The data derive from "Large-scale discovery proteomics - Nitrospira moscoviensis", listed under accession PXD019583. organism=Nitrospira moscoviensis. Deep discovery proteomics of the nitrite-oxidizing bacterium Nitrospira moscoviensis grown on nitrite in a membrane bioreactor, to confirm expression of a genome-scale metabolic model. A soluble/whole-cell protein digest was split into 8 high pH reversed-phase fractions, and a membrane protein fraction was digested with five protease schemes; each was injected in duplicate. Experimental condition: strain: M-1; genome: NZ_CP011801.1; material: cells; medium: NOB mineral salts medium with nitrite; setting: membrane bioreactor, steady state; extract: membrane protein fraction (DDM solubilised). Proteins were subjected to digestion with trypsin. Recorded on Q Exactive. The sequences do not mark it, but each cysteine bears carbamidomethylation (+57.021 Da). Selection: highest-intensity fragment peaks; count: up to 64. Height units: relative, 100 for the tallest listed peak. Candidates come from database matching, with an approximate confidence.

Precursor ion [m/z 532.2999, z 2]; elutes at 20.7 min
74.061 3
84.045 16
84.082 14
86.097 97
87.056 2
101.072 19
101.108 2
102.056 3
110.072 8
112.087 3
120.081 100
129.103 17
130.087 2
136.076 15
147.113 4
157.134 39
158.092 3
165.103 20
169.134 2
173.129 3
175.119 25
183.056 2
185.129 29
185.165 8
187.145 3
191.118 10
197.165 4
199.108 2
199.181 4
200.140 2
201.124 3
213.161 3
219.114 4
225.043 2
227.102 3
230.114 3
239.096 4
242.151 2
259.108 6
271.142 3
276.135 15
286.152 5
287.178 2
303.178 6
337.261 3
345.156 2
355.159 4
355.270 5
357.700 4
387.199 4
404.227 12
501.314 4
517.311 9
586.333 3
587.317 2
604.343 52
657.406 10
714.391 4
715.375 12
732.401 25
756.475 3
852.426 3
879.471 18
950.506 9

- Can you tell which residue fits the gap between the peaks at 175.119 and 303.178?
  The gap equals 128.059 and corresponds to glutamine (Q), which has a residue mass of 128.059.

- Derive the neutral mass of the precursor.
  (m/z − 1.00728) × 2 = 1062.585 Da.

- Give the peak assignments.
  175.119 [y1]; 303.178 [y2]; 404.227 [y3]; 517.311 [y4]; 604.343 [y5]; 732.401 [y6]; 879.471 [y7]; 950.506 [y8]; 185.129 [b2]; 158.092 [y1-17]; 286.152 [y2-17]; 387.199 [y3-17]; 586.333 [y5-18]; 587.317 [y5-17]; 714.391 [y6-18]; 715.375 [y6-17]; 357.700 [y6-18(2+)]; 157.134 [a2]; 173.129 [int. SL-28]; 191.118 [int. AF-28]; 201.124 [int. SL]; 219.114 [int. AF]; 230.114 [int. TQ]; 276.135 [int. FQ]; 74.061 [imm T]; 84.045 [imm Q-17]; 86.097 [imm L/I]; 101.072 [imm Q]; 112.087 [imm R-17]; 120.081 [imm F]

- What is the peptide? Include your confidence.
  LAFQSLTQR - 0.99